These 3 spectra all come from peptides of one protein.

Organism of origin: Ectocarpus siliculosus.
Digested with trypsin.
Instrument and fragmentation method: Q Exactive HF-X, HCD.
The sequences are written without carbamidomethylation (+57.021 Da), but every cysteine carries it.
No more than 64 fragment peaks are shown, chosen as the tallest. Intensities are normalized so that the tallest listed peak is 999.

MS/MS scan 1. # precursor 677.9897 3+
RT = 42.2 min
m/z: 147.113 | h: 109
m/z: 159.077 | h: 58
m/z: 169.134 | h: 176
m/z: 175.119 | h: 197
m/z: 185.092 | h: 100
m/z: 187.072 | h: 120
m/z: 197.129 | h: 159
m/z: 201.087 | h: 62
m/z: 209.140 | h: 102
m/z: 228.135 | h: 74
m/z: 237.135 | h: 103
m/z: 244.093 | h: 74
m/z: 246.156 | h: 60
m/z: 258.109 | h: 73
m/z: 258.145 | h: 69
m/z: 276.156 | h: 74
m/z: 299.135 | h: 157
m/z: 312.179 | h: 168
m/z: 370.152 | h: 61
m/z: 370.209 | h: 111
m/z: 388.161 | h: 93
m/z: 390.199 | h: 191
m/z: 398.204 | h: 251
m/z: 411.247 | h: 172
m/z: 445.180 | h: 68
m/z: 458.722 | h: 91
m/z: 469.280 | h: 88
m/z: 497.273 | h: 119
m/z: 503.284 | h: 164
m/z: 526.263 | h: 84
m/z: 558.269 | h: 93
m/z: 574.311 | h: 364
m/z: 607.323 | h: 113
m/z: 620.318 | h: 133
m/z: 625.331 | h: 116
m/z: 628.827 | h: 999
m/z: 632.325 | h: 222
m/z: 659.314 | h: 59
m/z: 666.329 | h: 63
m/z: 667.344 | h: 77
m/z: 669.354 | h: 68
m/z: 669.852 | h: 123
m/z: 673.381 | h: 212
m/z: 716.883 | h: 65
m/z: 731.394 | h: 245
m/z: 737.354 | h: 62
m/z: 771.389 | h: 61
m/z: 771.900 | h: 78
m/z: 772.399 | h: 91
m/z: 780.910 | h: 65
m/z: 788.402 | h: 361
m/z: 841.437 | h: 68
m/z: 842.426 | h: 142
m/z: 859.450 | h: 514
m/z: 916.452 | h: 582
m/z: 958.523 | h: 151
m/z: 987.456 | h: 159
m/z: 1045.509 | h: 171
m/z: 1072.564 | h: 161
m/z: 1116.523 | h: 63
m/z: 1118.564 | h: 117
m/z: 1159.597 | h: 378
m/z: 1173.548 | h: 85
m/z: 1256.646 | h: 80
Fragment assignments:
- y(1), 175.119
- internal GAD, 244.093
- internal EAG, 258.109
- y(2), 312.179
- b(3)-H2O, 370.152
- b(3), 388.161
- y(3), 411.247
- b(4), 445.180
- b(5), 558.269
- y(4), 574.311
- b(6), 659.314
- y(5), 673.381
- y(6)-NH3, 771.389
- y(6), 788.402
- y(7)-H2O, 841.437
- y(7)-NH3, 842.426
- y(7), 859.450
- y(8), 916.452
- b(10), 987.456
- y(9), 1045.509
- y(11), 1173.548
Shortlist:
1. SYHGLTEAGAEGADVYVHR 99%

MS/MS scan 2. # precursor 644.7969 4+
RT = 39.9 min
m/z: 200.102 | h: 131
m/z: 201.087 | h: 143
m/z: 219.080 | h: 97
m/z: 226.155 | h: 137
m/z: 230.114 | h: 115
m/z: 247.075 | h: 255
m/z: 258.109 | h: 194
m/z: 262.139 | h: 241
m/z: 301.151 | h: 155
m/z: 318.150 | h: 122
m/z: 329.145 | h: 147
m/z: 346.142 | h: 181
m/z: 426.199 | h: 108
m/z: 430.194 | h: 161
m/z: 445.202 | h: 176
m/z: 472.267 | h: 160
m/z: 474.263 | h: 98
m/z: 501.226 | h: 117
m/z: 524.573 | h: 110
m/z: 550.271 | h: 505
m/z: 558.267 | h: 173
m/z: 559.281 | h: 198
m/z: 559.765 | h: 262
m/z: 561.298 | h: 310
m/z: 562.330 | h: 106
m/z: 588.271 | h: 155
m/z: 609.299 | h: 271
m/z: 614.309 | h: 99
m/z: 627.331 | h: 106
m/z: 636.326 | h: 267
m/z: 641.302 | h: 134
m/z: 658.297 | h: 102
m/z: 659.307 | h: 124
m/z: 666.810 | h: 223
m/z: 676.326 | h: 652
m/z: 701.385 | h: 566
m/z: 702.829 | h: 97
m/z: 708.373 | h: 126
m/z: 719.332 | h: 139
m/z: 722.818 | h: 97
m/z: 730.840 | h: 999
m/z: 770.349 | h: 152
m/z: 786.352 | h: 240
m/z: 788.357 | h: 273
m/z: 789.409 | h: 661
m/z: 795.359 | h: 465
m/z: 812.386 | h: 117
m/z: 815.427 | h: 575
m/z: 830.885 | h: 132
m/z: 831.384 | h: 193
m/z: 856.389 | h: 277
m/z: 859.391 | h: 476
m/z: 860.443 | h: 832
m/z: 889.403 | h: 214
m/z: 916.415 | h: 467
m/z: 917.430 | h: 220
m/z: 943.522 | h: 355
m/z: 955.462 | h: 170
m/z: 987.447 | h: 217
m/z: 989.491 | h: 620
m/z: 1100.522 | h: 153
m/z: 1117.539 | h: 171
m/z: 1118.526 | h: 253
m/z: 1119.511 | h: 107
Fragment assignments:
- internal AGA, 200.102
- internal EAG, 258.109
- y(2), 262.139
- internal EAGA, 329.145
- b(8)²⁺, 430.194
- b(5), 558.267
- y(9)²⁺, 559.765
- y(10)²⁺, 609.299
- b(6)-H2O, 641.302
- y(11)-NH3²⁺, 658.297
- b(6), 659.307
- y(11)²⁺, 666.810
- y(6), 719.332
- y(13)²⁺, 730.840
- b(7)-H2O, 770.349
- y(14)-H2O²⁺, 786.352
- b(7), 788.357
- y(14)²⁺, 795.359
- y(15)²⁺, 830.885
- y(15)²⁺ iso1, 831.384
- y(7), 856.389
- b(8), 859.391
- b(9), 916.415
- y(8), 955.462
- b(10), 987.447
- b(21)²⁺, 1100.522
- y(9), 1118.526
Shortlist:
1. SYHGLTEAGAEGADVYVHREGDDK 99%

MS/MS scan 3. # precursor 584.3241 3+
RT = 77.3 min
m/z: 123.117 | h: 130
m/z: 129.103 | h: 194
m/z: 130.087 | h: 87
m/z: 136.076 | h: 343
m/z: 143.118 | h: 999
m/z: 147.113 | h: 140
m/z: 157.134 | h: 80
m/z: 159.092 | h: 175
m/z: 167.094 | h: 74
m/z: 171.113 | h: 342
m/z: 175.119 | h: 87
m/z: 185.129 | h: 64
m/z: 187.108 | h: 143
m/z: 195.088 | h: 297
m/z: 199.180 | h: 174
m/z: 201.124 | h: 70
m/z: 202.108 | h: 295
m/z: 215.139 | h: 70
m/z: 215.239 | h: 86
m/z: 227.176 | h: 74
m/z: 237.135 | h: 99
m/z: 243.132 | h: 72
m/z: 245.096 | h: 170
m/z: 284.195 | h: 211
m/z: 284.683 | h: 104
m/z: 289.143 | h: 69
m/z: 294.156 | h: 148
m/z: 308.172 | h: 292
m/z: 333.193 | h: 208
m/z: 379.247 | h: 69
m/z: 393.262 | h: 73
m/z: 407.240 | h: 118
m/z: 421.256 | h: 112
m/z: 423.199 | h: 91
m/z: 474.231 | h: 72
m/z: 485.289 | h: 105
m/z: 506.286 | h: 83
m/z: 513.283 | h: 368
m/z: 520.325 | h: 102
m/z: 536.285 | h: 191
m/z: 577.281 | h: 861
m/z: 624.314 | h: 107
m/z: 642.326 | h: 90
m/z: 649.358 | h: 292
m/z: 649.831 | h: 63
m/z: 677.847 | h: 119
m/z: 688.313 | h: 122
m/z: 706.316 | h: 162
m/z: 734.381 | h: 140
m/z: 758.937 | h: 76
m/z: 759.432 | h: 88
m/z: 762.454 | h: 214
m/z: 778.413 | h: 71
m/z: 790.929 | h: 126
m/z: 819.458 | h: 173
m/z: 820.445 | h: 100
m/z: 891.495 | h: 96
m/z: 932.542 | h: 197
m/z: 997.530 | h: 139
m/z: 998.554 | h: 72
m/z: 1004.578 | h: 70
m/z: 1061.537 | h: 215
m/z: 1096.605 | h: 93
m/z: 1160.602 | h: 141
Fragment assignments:
- y(1)-H2O, 129.103
- y(1)-NH3, 130.087
- a(2), 143.118
- y(1), 147.113
- Imm-W, 159.092
- internal GH-CO, 167.094
- b(2), 171.113
- internal GH, 195.088
- internal LI-CO, 199.180
- internal EL-CO, 215.139
- internal LI, 227.176
- internal HV, 237.135
- internal EL, 243.132
- internal PM[Oxidation], 245.096
- b(3), 284.195
- y(4)²⁺, 289.143
- internal GHV, 294.156
- internal LGH, 308.172
- y(2), 333.193
- internal LGHV, 407.240
- internal ILGH, 421.256
- internal GHVE, 423.199
- y(4)-CH4SO, 513.283
- y(4), 577.281
- y(5)-CH4SO, 642.326
- y(11)²⁺, 677.847
- y(5)-H2O, 688.313
- y(5), 706.316
- y(12)²⁺, 734.381
- y(13)²⁺, 790.929
- b(8), 819.458
- b(9), 932.542
- y(8)-CH4SO, 997.530
- y(8), 1061.537
- y(9)-CH4SO, 1096.605
- y(9), 1160.602
Shortlist:
1. GLILGHVELLEPM[Oxidation]WK 99%

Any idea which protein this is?
Uncharacterized protein (Esi_0035_0114, D7FYW2).

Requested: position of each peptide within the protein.
SYHGLTEAGAEGADVYVHR (85-103), SYHGLTEAGAEGADVYVHREGDDK (85-108), GLILGHVELLEPMWK (132-146).

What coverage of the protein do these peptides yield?
A total of 39 of 255 residues (15%).